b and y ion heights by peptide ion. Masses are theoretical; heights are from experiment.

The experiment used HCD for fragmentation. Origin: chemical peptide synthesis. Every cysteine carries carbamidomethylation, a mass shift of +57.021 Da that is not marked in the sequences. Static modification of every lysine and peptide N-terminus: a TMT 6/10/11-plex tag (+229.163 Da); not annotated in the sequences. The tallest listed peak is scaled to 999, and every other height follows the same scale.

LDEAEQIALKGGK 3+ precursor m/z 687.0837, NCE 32
pk 343.254 450 "b1"
pk 376.276 549 "y1"
pk 424.292 559 "y4^2"
pk 458.281 719 "b2"
pk 480.834 559 "y5^2"
pk 516.352 539 "y6^2"
pk 572.895 160 "y7^2"
pk 587.324 310 "b3"
pk 636.924 430 "y8^2"
pk 658.361 350 "b4"
pk 736.964 490 "y10^2"
pk 787.404 400 "b5"
pk 801.485 699 "y11^2"
pk 842.488 150 "b12^2"
pk 847.577 969 "y4"
pk 858.998 579 "y12^2"
pk 915.462 999 "b6"
pk 960.661 410 "y5"
pk 1028.546 210 "b7"
pk 1031.698 410 "y6"
pk 1099.583 310 "b8"
pk 1212.667 220 "b9"

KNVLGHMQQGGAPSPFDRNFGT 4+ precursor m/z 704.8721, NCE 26
pk 120.066 20 "y1"
pk 369.906 10 "b6^3"
pk 413.586 20 "b7^3"
pk 456.272 120 "b8^3"
pk 477.227 190 "y8^2"
pk 498.959 170 "b9^3"
pk 517.966 120 "b10^3"
pk 520.743 20 "y9^2"
pk 536.973 450 "b11^3"
pk 554.356 130 "b6^2"
pk 560.652 999 "b12^3"
pk 569.270 509 "y10^2"
pk 593.003 20 "b13^3"
pk 594.299 30 "y5"
pk 604.788 30 "y11^2"
pk 619.876 70 "b7^2"
pk 622.014 120 "b14^3"
pk 683.905 140 "b8^2"
pk 709.326 20 "y6"
pk 741.730 20 "b17^3"
pk 747.934 60 "b9^2"
pk 776.445 30 "b10^2"
pk 804.956 100 "b11^2"
pk 840.474 609 "b12^2"
pk 856.395 20 "y7"
pk 880.800 20 "b20^3"
pk 899.808 20 "b21^3"
pk 932.517 40 "b14^2"
pk 953.448 170 "y8"
pk 1040.480 50 "y9"
pk 1137.532 360 "y10"
pk 1208.569 10 "y11"
pk 1265.591 20 "y12"
pk 1322.612 40 "y13"

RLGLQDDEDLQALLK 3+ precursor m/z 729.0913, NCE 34
pk 335.234 10 "b4^2"
pk 376.276 470 "y1"
pk 386.271 30 "b1"
pk 399.263 30 "b5^2"
pk 456.777 290 "b6^2"
pk 489.360 559 "y2"
pk 514.290 400 "b7^2"
pk 578.812 80 "b8^2"
pk 602.444 350 "y3"
pk 636.325 999 "b9^2"
pk 673.481 390 "y4"
pk 692.867 190 "b10^2"
pk 756.896 440 "b11^2"
pk 792.415 220 "b12^2"
pk 801.540 100 "y5"
pk 848.957 70 "b13^2"
pk 905.499 20 "b14^2"
pk 912.546 20 "b6"
pk 914.624 50 "y6"
pk 1027.573 20 "b7"
pk 1029.651 10 "y7"
pk 1158.693 10 "y8"
pk 1271.643 40 "b9"
pk 1273.720 10 "y9"
pk 1384.727 10 "b10"

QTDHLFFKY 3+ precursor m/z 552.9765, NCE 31
pk 120.081 30 "Imm-F"
pk 356.185 999 "b4^2"
pk 358.229 20 "b1"
pk 412.727 360 "b5^2"
pk 459.276 20 "b2"
pk 486.261 140 "b6^2"
pk 539.339 270 "y2"
pk 542.313 20 "y6^2"
pk 559.795 30 "b7^2"
pk 574.303 549 "b3"
pk 686.407 569 "y3"
pk 711.362 490 "b4"
pk 824.446 40 "b5"
pk 833.476 779 "y4"
pk 946.560 120 "y5"